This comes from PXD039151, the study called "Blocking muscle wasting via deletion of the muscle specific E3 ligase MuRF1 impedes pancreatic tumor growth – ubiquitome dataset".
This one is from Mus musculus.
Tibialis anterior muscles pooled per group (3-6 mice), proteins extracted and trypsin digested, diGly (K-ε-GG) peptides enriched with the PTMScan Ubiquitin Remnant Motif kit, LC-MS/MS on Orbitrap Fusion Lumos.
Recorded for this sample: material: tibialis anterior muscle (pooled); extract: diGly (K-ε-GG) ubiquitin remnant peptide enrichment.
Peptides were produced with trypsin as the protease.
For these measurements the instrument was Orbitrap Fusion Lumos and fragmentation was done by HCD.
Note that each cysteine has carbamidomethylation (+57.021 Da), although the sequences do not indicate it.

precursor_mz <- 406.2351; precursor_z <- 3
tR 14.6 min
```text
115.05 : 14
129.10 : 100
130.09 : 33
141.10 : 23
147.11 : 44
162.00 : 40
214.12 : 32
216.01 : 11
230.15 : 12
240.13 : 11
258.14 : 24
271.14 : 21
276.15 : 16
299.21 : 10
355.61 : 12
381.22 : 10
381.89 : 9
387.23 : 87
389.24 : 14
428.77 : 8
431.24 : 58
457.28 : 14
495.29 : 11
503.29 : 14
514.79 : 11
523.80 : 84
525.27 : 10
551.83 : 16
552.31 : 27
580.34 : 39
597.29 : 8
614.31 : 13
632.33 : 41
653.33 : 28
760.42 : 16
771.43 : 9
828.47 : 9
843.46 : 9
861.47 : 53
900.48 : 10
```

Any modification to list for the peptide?
Yes, specifically a diglycine remnant of ubiquitin on K2.

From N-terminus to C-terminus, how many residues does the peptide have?
It contains 9 residues.

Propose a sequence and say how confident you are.
LK[GG]TKENLEK (prob. 99%)

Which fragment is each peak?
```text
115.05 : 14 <unassigned>
129.10 : 100 <y1-H2O>
130.09 : 33 <y1-NH3>
141.10 : 23 <unassigned>
147.11 : 44 <y1>
162.00 : 40 <unassigned>
214.12 : 32 <unassigned>
216.01 : 11 <unassigned>
230.15 : 12 <unassigned>
240.13 : 11 <unassigned>
258.14 : 24 <y2-H2O>
271.14 : 21 <unassigned>
276.15 : 16 <y2>
299.21 : 10 <unassigned>
355.61 : 12 <unassigned>
381.22 : 10 <unassigned>
381.89 : 9 <unassigned>
387.23 : 87 <unassigned>
389.24 : 14 <y3>
428.77 : 8 <unassigned>
431.24 : 58 <y7^2>
457.28 : 14 <b3>
495.29 : 11 <unassigned>
503.29 : 14 <y4>
514.79 : 11 <unassigned>
523.80 : 84 <unassigned>
525.27 : 10 <unassigned>
551.83 : 16 <unassigned>
552.31 : 27 <unassigned>
580.34 : 39 <unassigned>
597.29 : 8 <unassigned>
614.31 : 13 <y5-H2O>
632.33 : 41 <y5>
653.33 : 28 <unassigned>
760.42 : 16 <y6>
771.43 : 9 <unassigned>
828.47 : 9 <unassigned>
843.46 : 9 <y7-H2O>
861.47 : 53 <y7>
900.48 : 10 <unassigned>
```

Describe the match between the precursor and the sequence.
A theoretical m/z of 406.2347 puts the error at +1.0 ppm.

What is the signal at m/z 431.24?
The ion y7^2 accounts for m/z 431.24: the last 7 residues (TKENLEK), charge 2+.